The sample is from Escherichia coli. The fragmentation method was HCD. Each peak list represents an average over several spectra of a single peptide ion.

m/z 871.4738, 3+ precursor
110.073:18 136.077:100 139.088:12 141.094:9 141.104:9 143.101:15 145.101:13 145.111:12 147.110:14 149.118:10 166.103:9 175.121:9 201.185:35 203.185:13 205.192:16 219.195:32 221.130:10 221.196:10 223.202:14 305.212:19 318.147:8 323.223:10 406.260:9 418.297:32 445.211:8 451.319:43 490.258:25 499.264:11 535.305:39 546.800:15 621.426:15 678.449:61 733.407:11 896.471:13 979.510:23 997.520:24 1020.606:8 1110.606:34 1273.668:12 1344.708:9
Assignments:
136.077	immonium Y
678.449	y4
451.319	y1
535.305	b2
1110.606	b7
997.520	b6
979.510	b6-18
305.212	cleaved tag
621.426	y3
896.471	b5
1273.668	b8
733.407	b4
1344.708	b9
406.260	b1
1020.606	y7
Top candidate: (+304.21)-TEPTYTLYATFDNIGGLK(+304.21) (confidence 99%)
Formula: C106[13C]14H186N26[15N]2O36; Calculated mass: 2611.3995 Da; Backbone bonds with an ion: 12 of 17